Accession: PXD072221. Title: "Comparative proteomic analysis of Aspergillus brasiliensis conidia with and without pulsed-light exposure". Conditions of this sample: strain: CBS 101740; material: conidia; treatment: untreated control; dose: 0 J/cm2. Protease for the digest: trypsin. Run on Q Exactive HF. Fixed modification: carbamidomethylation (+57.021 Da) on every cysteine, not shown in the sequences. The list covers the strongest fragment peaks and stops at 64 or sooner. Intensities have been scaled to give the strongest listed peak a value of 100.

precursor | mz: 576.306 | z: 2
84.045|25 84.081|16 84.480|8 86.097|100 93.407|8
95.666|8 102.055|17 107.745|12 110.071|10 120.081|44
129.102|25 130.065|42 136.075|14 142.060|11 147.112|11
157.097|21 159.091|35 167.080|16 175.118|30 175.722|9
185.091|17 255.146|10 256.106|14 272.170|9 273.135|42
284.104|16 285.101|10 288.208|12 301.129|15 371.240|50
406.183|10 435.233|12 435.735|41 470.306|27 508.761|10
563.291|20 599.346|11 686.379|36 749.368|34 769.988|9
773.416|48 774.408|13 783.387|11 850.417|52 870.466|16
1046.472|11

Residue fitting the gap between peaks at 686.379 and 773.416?
The gap amounts to 87.037; the matching residue is serine (S) at residue mass 87.032.

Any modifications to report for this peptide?
Affirmative: cyclisation to pyroglutamate on the N-terminus.

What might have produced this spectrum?
(pyro)-QGLPSSEVPVR
ID confidence: almost certain
Other candidates: none close

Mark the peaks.
84.045 -> a1, 86.097 -> imm(L/I), 102.055 -> imm(E), 175.118 -> y1, 371.240 -> y3, 435.735 -> y8²⁺, 470.306 -> y4, 599.346 -> y5, 686.379 -> y6, 773.416 -> y7, 870.466 -> y8
Looks chimeric with: NWTWQYPR/2 at m/z 575.78, with 272.170 -> y2, 301.129 -> b2, 435.233 -> y3, 563.291 -> y4, 749.368 -> y5, 850.417 -> y6